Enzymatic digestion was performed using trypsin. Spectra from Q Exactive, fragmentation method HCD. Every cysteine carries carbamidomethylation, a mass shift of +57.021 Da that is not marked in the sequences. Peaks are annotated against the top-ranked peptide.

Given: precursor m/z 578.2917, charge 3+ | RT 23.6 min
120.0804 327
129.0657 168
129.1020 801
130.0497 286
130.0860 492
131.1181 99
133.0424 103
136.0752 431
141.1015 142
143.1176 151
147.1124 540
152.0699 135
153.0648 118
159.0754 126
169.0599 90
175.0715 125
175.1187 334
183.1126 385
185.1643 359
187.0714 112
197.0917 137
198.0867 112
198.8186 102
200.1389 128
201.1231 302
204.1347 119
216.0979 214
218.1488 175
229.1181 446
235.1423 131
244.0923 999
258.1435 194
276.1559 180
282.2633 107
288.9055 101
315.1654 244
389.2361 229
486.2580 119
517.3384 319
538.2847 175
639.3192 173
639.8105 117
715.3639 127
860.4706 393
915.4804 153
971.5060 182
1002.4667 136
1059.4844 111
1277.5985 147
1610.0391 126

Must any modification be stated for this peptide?
No, there is none to report.

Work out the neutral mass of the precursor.
1731.853 Da, from (m/z − 1.00728) × 3.

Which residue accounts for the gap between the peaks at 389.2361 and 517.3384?
The peaks are 128.1023 apart, matching lysine (K) with residue mass 128.0950.

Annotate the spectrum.
y1-H2O+: 129.1020
y1-NH3+: 130.0860
y1+: 147.1124
a3+: 216.0979
b3+: 244.0923
y2-H2O+: 258.1435
y2+: 276.1559
y3+: 389.2361
y8-NH3++: 486.2580
y4+: 517.3384
y9++: 538.2847
y11++: 639.3192
y7+: 860.4706
y8-NH3+: 971.5060
y11+: 1277.5985

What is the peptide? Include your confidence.
GGEVLDSSQDDIKLEK
Match confidence: almost certain
Also possible: none close

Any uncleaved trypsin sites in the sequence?
Missed after K13; count 1.

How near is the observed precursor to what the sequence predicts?
A theoretical m/z of 578.2915 puts the error at +0.3 ppm.

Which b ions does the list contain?
b3.